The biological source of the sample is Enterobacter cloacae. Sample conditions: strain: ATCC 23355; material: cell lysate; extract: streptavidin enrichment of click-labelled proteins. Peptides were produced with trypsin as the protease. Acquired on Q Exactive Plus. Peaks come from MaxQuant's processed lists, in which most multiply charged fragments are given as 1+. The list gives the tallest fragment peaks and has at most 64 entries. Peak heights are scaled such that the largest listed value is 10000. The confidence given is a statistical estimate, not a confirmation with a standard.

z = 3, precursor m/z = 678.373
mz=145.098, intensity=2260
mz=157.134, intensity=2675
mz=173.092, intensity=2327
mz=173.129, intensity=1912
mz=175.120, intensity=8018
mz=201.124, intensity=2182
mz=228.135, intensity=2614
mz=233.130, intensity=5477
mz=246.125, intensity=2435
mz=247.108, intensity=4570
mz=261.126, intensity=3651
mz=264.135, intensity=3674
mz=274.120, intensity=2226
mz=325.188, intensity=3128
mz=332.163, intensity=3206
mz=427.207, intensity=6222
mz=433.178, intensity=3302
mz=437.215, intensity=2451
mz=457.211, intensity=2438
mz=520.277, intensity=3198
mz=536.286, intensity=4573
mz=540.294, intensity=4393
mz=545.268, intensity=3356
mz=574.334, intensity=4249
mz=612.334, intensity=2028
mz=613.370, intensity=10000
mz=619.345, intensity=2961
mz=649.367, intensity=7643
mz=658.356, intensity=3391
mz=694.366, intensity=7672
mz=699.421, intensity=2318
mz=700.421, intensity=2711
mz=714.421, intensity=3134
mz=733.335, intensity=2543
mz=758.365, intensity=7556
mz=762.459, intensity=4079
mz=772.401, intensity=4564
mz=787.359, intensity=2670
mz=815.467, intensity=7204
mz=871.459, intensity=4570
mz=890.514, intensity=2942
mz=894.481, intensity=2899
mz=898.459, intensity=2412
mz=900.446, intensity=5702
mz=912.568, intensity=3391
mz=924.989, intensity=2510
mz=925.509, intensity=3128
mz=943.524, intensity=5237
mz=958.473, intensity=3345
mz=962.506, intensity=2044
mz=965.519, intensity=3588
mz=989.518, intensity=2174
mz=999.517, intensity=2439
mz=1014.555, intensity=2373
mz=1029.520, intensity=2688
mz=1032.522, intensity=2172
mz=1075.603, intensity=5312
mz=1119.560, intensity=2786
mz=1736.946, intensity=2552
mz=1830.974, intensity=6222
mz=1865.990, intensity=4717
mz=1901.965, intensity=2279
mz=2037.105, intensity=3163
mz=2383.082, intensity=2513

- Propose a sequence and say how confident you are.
  DAHLVLLQEAQTTPELVR
Confidence: near certain
Also possible: -

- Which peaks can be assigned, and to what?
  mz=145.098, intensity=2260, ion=none
mz=157.134, intensity=2675, ion=none
mz=173.092, intensity=2327, ion=none
mz=173.129, intensity=1912, ion=none
mz=175.120, intensity=8018, ion=y1
mz=201.124, intensity=2182, ion=none
mz=228.135, intensity=2614, ion=none
mz=233.130, intensity=5477, ion=none
mz=246.125, intensity=2435, ion=none
mz=247.108, intensity=4570, ion=none
mz=261.126, intensity=3651, ion=none
mz=264.135, intensity=3674, ion=none
mz=274.120, intensity=2226, ion=none
mz=325.188, intensity=3128, ion=b6++
mz=332.163, intensity=3206, ion=none
mz=427.207, intensity=6222, ion=none
mz=433.178, intensity=3302, ion=none
mz=437.215, intensity=2451, ion=b4
mz=457.211, intensity=2438, ion=none
mz=520.277, intensity=3198, ion=none
mz=536.286, intensity=4573, ion=b5
mz=540.294, intensity=4393, ion=none
mz=545.268, intensity=3356, ion=none
mz=574.334, intensity=4249, ion=none
mz=612.334, intensity=2028, ion=none
mz=613.370, intensity=10000, ion=y5
mz=619.345, intensity=2961, ion=none
mz=649.367, intensity=7643, ion=b6
mz=658.356, intensity=3391, ion=none
mz=694.366, intensity=7672, ion=none
mz=699.421, intensity=2318, ion=none
mz=700.421, intensity=2711, ion=none
mz=714.421, intensity=3134, ion=y6
mz=733.335, intensity=2543, ion=none
mz=758.365, intensity=7556, ion=none
mz=762.459, intensity=4079, ion=b7
mz=772.401, intensity=4564, ion=none
mz=787.359, intensity=2670, ion=none
mz=815.467, intensity=7204, ion=y7
mz=871.459, intensity=4570, ion=b16-H2O++
mz=890.514, intensity=2942, ion=b8
mz=894.481, intensity=2899, ion=none
mz=898.459, intensity=2412, ion=none
mz=900.446, intensity=5702, ion=none
mz=912.568, intensity=3391, ion=none
mz=924.989, intensity=2510, ion=none
mz=925.509, intensity=3128, ion=y8-H2O
mz=943.524, intensity=5237, ion=y8
mz=958.473, intensity=3345, ion=none
mz=962.506, intensity=2044, ion=none
mz=965.519, intensity=3588, ion=none
mz=989.518, intensity=2174, ion=none
mz=999.517, intensity=2439, ion=none
mz=1014.555, intensity=2373, ion=y9
mz=1029.520, intensity=2688, ion=none
mz=1032.522, intensity=2172, ion=none
mz=1075.603, intensity=5312, ion=none
mz=1119.560, intensity=2786, ion=none
mz=1736.946, intensity=2552, ion=none
mz=1830.974, intensity=6222, ion=none
mz=1865.990, intensity=4717, ion=none
mz=1901.965, intensity=2279, ion=none
mz=2037.105, intensity=3163, ion=none
mz=2383.082, intensity=2513, ion=none

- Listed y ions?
  y1, y5, y6, y7, y8 and y9.

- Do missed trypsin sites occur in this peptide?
  Zero missed sites.

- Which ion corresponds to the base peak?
  m/z 613.370: y5, the last 5 residues (PELVR), charge 1+.

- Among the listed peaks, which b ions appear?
  b4, b5, b6, b7 and b8.